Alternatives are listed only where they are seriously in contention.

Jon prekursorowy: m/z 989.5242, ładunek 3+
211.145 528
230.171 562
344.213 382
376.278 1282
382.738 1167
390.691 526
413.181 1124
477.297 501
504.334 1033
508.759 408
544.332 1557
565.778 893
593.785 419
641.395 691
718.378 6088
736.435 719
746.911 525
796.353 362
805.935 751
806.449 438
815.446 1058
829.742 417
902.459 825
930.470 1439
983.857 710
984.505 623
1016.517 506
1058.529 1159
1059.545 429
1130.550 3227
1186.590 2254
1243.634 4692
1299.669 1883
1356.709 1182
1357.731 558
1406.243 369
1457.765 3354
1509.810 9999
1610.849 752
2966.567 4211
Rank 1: (tmt)-NSLC(pam)PSGGNILTPLLQQDC(pam)HQK(tmt) (secure, 99%)
Modified residues: a TMT 6/10/11-plex tag on the N-terminus, propionamide on C4, propionamide on C19 and a TMT 6/10/11-plex tag on K22
Elemental formula: C121[13C]8H214N34[15N]2O39S2
Monoisotopic mass: 2965.5519 Da
Explained intensity: 86%
Cleavages seen: 17 of 21
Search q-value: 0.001
Organism: Mus musculus
Precursor neutral mass: 2965.551 Da
Fragment assignments:
  211.145 internal PL
  230.171 tag ion
  344.213 b1+
  376.278 y1+
  413.181 internal PSGGN
  504.334 y2+
  544.332 b3+
  641.395 y3+
  718.378 b4+
  805.935 y11++
  815.446 y4+
  902.459 b6+
  930.470 y5+
  983.857 precursor-NH3+++
  1016.517 b8+
  1058.529 y6+
  1130.550 b9+
  1186.590 y7+
  1243.634 b10+
  1299.669 y8+
  1356.709 b11+
  1457.765 b12+
  1509.810 y10+
  1610.849 y11+
  2966.567 precursor+

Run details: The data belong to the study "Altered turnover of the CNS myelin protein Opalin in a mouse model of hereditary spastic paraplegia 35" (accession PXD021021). The sample originates from Mus musculus. Conditions of this sample: material: brain myelin; mixed conditions: wild type and FA2H knockout at 6, 13 and 17 months. Proteolysis: trypsin. Data acquired on LTQ Orbitrap Velos. Charge deconvolution was applied to those fragments whose charge was readable.